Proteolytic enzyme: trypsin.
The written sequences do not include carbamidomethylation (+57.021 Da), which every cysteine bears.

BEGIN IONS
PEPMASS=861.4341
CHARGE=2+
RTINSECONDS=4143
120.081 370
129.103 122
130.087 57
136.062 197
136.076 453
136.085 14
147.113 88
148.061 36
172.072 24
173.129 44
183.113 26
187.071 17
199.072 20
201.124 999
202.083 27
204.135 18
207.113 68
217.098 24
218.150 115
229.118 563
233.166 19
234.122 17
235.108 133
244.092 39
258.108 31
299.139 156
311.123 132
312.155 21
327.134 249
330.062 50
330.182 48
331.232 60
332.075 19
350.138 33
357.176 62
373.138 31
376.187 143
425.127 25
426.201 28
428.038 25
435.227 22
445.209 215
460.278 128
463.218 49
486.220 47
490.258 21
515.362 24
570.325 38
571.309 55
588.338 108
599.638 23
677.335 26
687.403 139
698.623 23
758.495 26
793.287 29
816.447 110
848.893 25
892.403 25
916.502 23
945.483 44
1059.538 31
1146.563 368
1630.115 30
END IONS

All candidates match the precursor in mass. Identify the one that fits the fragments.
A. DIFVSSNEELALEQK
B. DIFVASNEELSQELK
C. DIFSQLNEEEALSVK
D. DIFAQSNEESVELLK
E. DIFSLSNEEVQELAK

Which one? E, DIFSLSNEEVQELAK. Matched b and y ions by option: 5 for A, 3 for B, 4 for C, 3 for D and 13 for E.

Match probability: 99%
Fragment matches: 120.08 imm. F, 129.10 y1-H2O, 130.09 y1-NH3, 147.11 y1, 201.12 a2, 202.08 internal SN, 207.11 internal FS-CO, 217.10 internal FS-H2O, 218.15 y2, 229.12 b2, 235.11 internal FS, 244.09 internal NE, 258.11 internal QE, 331.23 y3, 357.18 internal EVQ, 373.14 internal NEE, 376.19 b3, 445.21 b4-H2O, 460.28 y4, 463.22 b4, 486.22 internal EEVQ, 570.33 y5-H2O, 571.31 y5-NH3, 588.34 y5, 687.40 y6, 816.45 y7, 945.48 y8, 1059.54 y9, 1146.56 y10